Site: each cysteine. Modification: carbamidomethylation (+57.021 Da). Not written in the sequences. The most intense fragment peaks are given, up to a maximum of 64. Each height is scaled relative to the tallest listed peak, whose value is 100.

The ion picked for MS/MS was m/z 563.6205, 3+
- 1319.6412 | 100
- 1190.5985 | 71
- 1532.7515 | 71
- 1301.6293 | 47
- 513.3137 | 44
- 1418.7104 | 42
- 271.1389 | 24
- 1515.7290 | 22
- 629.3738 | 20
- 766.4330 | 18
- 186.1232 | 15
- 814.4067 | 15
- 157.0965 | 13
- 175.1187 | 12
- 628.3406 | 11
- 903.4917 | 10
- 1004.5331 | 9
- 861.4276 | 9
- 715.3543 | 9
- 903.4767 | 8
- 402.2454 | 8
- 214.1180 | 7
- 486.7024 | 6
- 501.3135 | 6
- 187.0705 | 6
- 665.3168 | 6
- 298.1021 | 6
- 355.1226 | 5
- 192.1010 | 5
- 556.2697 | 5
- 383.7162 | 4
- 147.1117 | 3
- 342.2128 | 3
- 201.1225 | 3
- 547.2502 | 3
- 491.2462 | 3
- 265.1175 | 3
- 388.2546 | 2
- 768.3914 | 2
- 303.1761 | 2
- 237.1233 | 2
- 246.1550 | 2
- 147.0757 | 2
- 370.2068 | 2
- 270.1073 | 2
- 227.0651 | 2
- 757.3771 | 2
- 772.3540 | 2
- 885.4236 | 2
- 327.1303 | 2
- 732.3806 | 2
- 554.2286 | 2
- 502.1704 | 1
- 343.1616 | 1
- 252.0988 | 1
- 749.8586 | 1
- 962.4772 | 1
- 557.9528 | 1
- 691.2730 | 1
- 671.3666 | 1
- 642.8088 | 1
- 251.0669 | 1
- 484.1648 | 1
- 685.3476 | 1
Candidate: GVNVEGETHHQVVQR
Estimated confidence: 99%
PTMs: none
Calculated mass: 1687.8390 Da
Intensity explained: 75%
Cleavages seen: 13 of 14
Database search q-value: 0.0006
Protein match: Na(+)/H(+) exchange regulatory cofactor NHE-RF2 (NHERF2, Q15599)
Protein's organism: Homo sapiens
Residues whose order the peaks leave open: G1-V2
Identified fragments: 175.1187: y1+; 303.1761: y2+; 402.2454: y3+; 501.3135: y4+; 629.3738: y5+; 766.4330: y6+; 383.7162: y6++; 903.4917: y7+; 1004.5331: y8+; 1190.5985: y10+; 1319.6412: y11+; 1418.7104: y12+; 1532.7515: y13+; 157.0965: b2+; 271.1389: b3+; 370.2068: b4+; 556.2697: b6+; 1301.6293: y11-H2O+; 1515.7290: y13-NH3+; 342.2128: a4+; 186.1232: internal-VN-CO; 187.0705: internal-EG; 214.1180: internal-VN; 343.1616: internal-NVE

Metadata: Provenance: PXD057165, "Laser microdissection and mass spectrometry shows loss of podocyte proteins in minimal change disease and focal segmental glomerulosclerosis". Organism: Homo sapiens. Experimental condition: material: kidney glomeruli (laser-microdissected, FFPE biopsy); clinical group: control (time zero kidney transplant). Digest: trypsin. For these measurements the instrument was Q Exactive.